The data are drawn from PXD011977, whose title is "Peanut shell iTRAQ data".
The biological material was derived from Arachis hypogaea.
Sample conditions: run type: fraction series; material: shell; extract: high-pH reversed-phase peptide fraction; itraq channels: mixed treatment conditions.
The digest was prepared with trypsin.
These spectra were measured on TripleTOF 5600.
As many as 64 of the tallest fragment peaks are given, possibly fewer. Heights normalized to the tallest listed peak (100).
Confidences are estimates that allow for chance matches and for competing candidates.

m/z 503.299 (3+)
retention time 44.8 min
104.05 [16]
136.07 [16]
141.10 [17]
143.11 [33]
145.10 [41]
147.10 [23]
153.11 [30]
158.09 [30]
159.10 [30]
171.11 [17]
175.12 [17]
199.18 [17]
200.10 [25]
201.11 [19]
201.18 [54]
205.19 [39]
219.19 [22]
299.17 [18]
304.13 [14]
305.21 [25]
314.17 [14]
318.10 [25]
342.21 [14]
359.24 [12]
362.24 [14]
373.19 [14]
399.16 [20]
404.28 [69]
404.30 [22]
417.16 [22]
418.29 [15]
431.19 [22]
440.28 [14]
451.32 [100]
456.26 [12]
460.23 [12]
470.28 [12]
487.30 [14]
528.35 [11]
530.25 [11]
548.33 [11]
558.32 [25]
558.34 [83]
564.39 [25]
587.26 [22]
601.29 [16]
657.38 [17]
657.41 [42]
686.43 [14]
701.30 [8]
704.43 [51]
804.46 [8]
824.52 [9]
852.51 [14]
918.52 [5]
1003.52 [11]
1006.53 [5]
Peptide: [iTRAQ8plex]-VVSNFVAQALR (95%)
Modifications: an iTRAQ 8-plex tag on the N-terminus; Theoretical neutral mass: 1506.8825 Da; Explained intensity: 28%; Neutral mass: 1506.875 Da; Order not fixed by the main ion series: V2-S3, A9-L10
Peak assignments:
558.34  y5
404.28  b1
704.43  b4
657.41  y6
158.09  y1-NH3
175.12  y1
342.21  y3-NH3
487.30  y4
686.43  b4-H2O
470.28  y4-NH3
359.24  y3
804.46  y7
918.52  y8